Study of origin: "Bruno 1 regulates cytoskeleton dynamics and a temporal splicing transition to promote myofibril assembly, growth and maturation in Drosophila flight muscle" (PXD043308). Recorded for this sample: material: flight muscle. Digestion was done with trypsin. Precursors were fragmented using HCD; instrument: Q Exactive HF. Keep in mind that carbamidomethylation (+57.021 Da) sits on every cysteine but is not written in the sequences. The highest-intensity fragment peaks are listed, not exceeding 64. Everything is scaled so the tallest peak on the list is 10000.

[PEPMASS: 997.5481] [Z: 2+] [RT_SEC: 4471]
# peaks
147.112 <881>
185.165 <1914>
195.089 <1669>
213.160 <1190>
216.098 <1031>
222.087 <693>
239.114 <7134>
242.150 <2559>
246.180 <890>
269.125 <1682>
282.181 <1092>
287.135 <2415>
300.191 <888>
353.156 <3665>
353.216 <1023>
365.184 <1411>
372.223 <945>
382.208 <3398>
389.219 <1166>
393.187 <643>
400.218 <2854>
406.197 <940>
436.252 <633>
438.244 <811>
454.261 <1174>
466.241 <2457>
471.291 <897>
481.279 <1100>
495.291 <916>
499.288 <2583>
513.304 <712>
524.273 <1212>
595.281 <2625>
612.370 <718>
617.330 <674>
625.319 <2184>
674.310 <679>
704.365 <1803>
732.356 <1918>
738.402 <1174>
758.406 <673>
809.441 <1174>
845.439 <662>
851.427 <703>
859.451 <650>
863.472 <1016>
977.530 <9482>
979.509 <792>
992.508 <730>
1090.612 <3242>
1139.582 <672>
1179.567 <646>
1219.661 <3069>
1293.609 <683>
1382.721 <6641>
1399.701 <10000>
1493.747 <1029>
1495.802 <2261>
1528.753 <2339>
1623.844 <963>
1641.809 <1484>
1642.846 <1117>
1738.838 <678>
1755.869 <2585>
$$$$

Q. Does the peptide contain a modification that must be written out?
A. No, nothing to report.

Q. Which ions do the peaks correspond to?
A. 147.112 y_1; 185.165 a_2; 213.160 b_2; 216.098 internal SAG; 242.150 internal GAI; 246.180 y_2; 282.181 b_3-H2O; 287.135 internal SAGA; 300.191 b_3; 353.216 b_4-H2O; 406.197 internal IYE; 471.291 a_6; 481.279 b_6-H2O; 499.288 b_6; 524.273 y_4; 612.370 b_7; 617.330 internal PAALTY; 625.319 y_5; 738.402 y_6; 809.441 y_7; 977.530 y_9; 1090.612 y_10; 1219.661 y_11; 1382.721 y_12; 1495.802 y_13; 1623.844 y_15

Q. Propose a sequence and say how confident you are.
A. LVSAGAIYELPAALTYDVK (99%)